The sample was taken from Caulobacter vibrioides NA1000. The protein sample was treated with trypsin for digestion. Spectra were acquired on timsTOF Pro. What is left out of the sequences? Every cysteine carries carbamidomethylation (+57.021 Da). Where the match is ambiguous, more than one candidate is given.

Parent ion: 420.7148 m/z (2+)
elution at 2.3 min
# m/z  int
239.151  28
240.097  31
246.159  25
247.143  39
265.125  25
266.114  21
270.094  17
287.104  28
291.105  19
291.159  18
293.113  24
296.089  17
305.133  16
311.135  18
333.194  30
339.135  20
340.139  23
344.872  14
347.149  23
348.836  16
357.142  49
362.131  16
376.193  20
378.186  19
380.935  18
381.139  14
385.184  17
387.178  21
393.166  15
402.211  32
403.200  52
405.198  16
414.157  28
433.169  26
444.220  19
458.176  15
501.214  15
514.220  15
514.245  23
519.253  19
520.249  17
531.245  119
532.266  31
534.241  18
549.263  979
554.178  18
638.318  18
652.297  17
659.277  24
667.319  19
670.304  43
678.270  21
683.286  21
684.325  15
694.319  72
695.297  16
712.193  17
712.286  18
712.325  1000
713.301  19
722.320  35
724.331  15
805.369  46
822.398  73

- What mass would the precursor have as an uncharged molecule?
  (m/z − 1.00728) × 2 = 839.415 Da.

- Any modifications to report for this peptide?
  None to report.

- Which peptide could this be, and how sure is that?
  KYESSAR (prob. 0.90)

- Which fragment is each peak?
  {"y2": 246.159, "internal-YE": 293.113, "y3": 333.194, "y4-H2O": 402.211, "b3-H2O": 403.200, "y5-H2O": 531.245, "y5": 549.263, "y6-H2O": 694.319, "y6-NH3": 695.297, "y6": 712.325}

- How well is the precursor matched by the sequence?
  Calculated m/z: 420.7141; error: +1.6 ppm.

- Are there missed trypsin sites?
  1, located after K1.

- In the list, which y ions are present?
  y2, y3, y5 and y6.

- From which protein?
  PspA/IM30 family regulatory protein (CCNA_02447, A0A0H3CC43), residues 72 to 78.